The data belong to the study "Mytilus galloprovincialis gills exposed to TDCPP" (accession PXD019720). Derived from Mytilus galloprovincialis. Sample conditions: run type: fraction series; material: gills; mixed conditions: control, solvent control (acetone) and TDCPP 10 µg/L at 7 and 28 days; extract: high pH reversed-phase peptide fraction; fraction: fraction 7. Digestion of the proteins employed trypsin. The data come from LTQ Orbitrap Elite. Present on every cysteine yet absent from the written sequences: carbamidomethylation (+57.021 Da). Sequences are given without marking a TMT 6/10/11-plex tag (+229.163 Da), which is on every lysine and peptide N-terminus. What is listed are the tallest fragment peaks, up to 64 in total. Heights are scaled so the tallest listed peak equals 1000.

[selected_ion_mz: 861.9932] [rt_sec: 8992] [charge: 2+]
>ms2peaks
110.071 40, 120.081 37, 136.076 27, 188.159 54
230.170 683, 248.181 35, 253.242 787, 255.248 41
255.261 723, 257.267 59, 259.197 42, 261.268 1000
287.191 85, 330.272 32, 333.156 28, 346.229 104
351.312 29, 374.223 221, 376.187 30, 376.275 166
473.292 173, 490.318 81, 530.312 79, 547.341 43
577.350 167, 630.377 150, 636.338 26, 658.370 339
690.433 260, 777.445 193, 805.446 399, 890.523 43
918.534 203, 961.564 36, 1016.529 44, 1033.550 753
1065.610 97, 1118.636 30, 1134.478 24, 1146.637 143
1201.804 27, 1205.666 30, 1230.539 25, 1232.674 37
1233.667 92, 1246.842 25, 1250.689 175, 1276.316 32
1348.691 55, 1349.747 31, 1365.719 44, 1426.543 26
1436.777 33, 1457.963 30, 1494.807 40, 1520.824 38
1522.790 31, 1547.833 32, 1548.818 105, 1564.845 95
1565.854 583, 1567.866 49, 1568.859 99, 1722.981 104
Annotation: b(8) = 1033.55, intact tag = 230.17, b(6) = 805.45, b(5) = 658.37, y(4) = 690.43, b(2) = 374.22, a(6) = 777.45, y(9) = 1250.69, b(3) = 473.29, y(3) = 577.35, y(1) = 376.28, a(5) = 630.38, b(9) = 1146.64, precursor = 1722.98, a(2) = 346.23, y(7) = 1065.61, b(10) = 1233.67, b(1) = 287.19, y(2) = 490.32, b(4) = 530.31, b(8)-NH3 = 1016.53, a(1) = 259.20, Imm-F = 120.08, y(9)-H2O = 1232.67, internal-FLD = 376.19, a(9) = 1118.64, a(10) = 1205.67, internal-GQF = 333.16
Best hit: GSVGQFLDLSNK
Chance of being right: 0.99
Alternatives: none in contention
Molecular formula: C71[13C]8H129N17[15N]2O23
Calculated monoisotopic mass: 1721.9718 Da
Explained intensity: 51%
Backbone bonds with an ion: 10 of 11
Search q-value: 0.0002
Taxon: Mytilus galloprovincialis
Measured neutral mass: 1721.972 Da
Stretches of unproven order: L7-D8